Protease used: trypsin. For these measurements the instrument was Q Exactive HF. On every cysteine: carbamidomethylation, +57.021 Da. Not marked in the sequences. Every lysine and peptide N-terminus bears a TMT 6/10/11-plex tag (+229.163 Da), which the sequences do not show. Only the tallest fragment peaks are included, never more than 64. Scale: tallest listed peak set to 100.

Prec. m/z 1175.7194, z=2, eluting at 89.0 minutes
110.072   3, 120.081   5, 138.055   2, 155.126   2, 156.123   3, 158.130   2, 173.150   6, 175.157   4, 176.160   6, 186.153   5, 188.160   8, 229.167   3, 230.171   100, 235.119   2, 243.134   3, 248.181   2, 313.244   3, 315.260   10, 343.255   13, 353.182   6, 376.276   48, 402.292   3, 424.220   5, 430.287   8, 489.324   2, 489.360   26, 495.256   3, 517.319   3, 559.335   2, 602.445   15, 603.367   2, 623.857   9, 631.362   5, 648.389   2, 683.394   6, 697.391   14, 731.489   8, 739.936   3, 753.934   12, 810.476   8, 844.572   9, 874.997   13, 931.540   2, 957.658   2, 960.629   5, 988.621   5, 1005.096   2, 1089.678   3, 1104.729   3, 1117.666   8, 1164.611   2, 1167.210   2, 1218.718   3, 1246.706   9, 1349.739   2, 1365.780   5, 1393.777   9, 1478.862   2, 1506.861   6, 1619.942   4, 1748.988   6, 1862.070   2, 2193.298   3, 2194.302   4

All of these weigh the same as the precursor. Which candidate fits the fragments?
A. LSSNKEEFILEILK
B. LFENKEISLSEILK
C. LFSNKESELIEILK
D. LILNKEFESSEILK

The answer is A. How many b and y ions match? 25 for A, 11 for B, 17 for C and 11 for D.

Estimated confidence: near certain, 99%
Ion assignments:
120.081  immonium F
230.171  intact tag
243.134  LE internal
315.260  a1+
343.255  b1+
376.276  y1+
402.292  a2+
430.287  b2+
489.324  a3+
489.360  y2+
517.319  b3+
602.445  y3+
603.367  a4+
623.857  b7++
631.362  b4+
697.391  b8++
731.489  y4+
753.934  b9++
810.476  b10++
844.572  y5+
874.997  b11++
931.540  b12++
957.658  y6+
960.629  a5+
988.621  b5+
1104.729  y7+
1117.666  b6+
1167.210  p-NH3++
1218.718  a7+
1246.706  b7+
1365.780  a8+
1393.777  b8+
1478.862  a9+
1506.861  b9+
1619.942  b10+
1748.988  b11+
1862.070  b12+